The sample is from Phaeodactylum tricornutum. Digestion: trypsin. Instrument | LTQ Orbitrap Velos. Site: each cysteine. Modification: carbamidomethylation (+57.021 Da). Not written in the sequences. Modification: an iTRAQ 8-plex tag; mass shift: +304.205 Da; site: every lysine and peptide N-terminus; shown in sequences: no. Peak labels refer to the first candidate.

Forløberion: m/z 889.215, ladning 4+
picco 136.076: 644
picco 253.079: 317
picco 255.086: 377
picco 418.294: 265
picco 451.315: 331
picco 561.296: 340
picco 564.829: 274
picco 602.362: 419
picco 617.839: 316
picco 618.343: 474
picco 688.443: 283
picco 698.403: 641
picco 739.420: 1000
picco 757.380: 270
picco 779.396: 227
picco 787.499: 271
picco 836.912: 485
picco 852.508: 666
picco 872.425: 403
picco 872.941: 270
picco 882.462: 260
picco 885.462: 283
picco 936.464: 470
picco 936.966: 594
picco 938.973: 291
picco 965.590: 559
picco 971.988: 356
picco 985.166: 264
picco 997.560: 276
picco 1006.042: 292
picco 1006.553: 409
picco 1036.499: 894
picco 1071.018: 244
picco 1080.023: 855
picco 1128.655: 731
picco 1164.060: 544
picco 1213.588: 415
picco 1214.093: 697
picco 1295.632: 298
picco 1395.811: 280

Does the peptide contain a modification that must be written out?
No modification to report.

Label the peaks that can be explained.
602.362 is y5 | 739.420 is y6 +H | 852.508 is y7 +I | 965.590 is y8 +L | 1128.655 is y9 +Y | 564.829 is y9 2+ | 1395.811 is y12 +PAV | 698.403 is y12 2+ | 418.294 is b1 +L | 779.396 is b11 2+ | 836.912 is b12 2+ +D | 872.425 is b13 2+ +A | 936.464 is b14 2+ +Q | 971.988 is b15 2+ +A | 1036.499 is b16 2+ +E | 1080.023 is b17 2+ +S | 1164.060 is b19 2+ +PA | 1213.588 is b20 2+ +V | 1071.018 is b17-H2O 2+ | 136.076 is immonium Y | 936.966 is b14 2+ isotope | 1214.093 is b20 2+ isotope

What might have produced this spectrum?
1. LYAGGDRPFFEDAQAESPAVYLIHNVLTR (high)